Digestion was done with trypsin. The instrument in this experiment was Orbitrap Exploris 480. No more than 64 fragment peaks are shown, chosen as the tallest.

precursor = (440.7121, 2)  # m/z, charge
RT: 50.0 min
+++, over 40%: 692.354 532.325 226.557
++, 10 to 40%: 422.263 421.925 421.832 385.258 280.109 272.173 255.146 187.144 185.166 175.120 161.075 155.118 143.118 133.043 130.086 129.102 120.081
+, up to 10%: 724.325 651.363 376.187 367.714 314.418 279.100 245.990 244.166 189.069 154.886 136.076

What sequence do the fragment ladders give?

The precursor has m/z 440.7121 and charge 2+, which gives a neutral mass of 879.410 Da.

y-ion series, C-terminus onward, starting at 19.018 (water plus a proton):
y1 175.120: +156.102 = R
y2 272.173: +97.053 = P
y3 385.258: +113.085 = L/I
y4 532.325: +147.067 = F
y5 692.354: +160.029 = C(+57.02)
Last y ion to whole peptide (MH+): 188.06 = perhaps G + M, or S + T (order unknown)

These singly charged ions give only part of the sequence: [188.06 Da]C(cam)FLPR. I and L are not distinguished.

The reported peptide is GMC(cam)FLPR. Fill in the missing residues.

188.06: GM, 188.062 by calculation
Whole peptide: calculated 879.410 Da, measured 879.410.

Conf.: secure
Fragment ions: 175.120 y1; 272.173 y2; 385.258 y3; 532.325 y4; 692.354 y5; 189.069 b2; 255.146 y2-NH3; 161.075 a2; 120.081 immonium F; 133.043 immonium C(cam)